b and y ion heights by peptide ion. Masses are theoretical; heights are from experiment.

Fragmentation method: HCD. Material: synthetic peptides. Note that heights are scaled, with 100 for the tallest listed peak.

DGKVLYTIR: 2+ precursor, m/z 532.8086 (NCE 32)
[173.056, 1] [b2]
[175.119, 10] [y1]
[288.203, 3] [y2]
[301.151, 18] [b3]
[389.251, 10] [y3]
[400.219, 35] [b4]
[446.784, 11] [y7(2+)]
[475.295, 16] [y8(2+)]
[513.303, 7] [b5]
[552.314, 42] [y4]
[665.398, 100] [y5]
[676.366, 1] [b6]
[764.466, 80] [y6]
[892.561, 1] [y7]

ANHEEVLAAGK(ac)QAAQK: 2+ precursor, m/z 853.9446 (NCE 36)
[147.113, 17] [y1]
[275.171, 17] [y2]
[323.146, 87] [b3]
[346.208, 42] [y3]
[417.246, 44] [y4]
[452.189, 78] [b4]
[545.304, 25] [y5]
[581.231, 100] [b5]
[680.300, 74] [b6]
[715.410, 13] [y6]
[772.431, 52] [y7]
[793.384, 33] [b7]
[843.468, 42] [y8]
[864.421, 35] [b8]
[914.505, 62] [y9]
[935.458, 25] [b9]
[992.480, 14] [b10]
[1027.589, 52] [y10]
[1126.658, 21] [y11]
[1255.700, 25] [y12]
[1384.743, 17] [y13]

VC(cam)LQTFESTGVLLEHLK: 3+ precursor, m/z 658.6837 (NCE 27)
[147.113, 9] [y1]
[260.106, 77] [b2]
[260.197, 12] [y2]
[373.190, 16] [b3]
[397.256, 12] [y3]
[526.298, 14] [y4]
[639.382, 30] [y5]
[737.401, 35] [y13(2+)]
[752.466, 30] [y6]
[801.430, 37] [y14(2+)]
[857.972, 100] [y15(2+)]
[908.556, 30] [y8]
[937.988, 30] [y16(2+)]
[1009.604, 12] [y9]
[1096.636, 14] [y10]
[1225.679, 21] [y11]
[1473.795, 9] [y13]

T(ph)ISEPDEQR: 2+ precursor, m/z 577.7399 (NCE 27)
[175.119, 3] [y1]
[295.105, 14] [b2]
[303.178, 13] [y2]
[322.654, 5] [y5(2+)]
[382.137, 2] [b3]
[432.220, 8] [y3]
[547.247, 3] [y4]
[644.300, 100] [y5]
[773.342, 14] [y6]
[860.374, 61] [y7]
[973.458, 3] [y8]

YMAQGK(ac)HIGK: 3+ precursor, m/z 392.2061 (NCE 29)
[147.113, 20] [y1]
[204.134, 52] [y2]
[295.111, 12] [b2]
[317.218, 22] [y3]
[341.206, 7] [y6(2+)]
[405.235, 10] [y7(2+)]
[440.754, 36] [y8(2+)]
[454.277, 29] [y4]
[506.274, 13] [y9(2+)]
[624.383, 8] [y5]
[681.404, 100] [y6]
[809.463, 14] [y7]
[880.500, 18] [y8]